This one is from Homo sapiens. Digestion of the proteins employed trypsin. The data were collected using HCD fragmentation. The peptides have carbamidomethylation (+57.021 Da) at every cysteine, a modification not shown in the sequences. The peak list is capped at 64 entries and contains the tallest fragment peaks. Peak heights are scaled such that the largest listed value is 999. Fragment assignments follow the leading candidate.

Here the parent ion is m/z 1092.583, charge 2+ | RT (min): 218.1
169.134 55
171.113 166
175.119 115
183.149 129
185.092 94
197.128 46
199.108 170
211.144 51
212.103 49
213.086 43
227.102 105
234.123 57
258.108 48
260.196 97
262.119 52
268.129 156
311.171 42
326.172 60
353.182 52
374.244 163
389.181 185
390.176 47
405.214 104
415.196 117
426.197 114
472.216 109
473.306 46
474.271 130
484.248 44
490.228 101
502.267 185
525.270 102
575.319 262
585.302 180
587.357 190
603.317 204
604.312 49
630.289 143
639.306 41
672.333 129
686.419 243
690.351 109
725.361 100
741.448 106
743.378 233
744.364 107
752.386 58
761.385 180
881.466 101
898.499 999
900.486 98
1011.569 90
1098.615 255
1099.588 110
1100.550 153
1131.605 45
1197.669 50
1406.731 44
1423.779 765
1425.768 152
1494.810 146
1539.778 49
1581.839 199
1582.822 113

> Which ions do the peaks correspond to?
171.113 [a2], 183.149 [internal IP-CO], 185.092 [internal PS], 199.108 [b2], 211.144 [internal IP], 213.086 [internal PD], 227.102 [internal PQ(deam)], 260.196 [y2], 268.129 [b3-H2O], 326.172 [internal PQ(deam)V], 374.244 [y3], 389.181 [internal PSFG], 405.214 [internal SFGI], 415.196 [b4-H2O], 426.197 [internal PDVN], 472.216 [b5-H2O], 473.306 [y4], 490.228 [b5], 502.267 [internal PSFGI], 525.270 [internal PDVNV], 575.319 [a6], 585.302 [b6-H2O], 587.357 [y5], 603.317 [b6], 639.306 [internal PDVNVN], 672.333 [b7-H2O], 686.419 [y6], 690.351 [b7], 743.378 [b8-H2O], 761.385 [b8], 881.466 [y8-NH3], 898.499 [y8], 1011.569 [y9], 1098.615 [y10], 1197.669 [y11], 1406.731 [y13-NH3], 1423.779 [y13], 1494.810 [y14], 1581.839 [y15]

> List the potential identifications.
1. TPSFGISAPQ(deam)VSIPDVNVNLK (high)

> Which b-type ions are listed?
b2, b5, b6, b7 and b8.

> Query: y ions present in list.
y2, y3, y4, y5, y6, y8, y9, y10, y11, y13, y14 and y15.

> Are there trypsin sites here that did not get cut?
None were missed.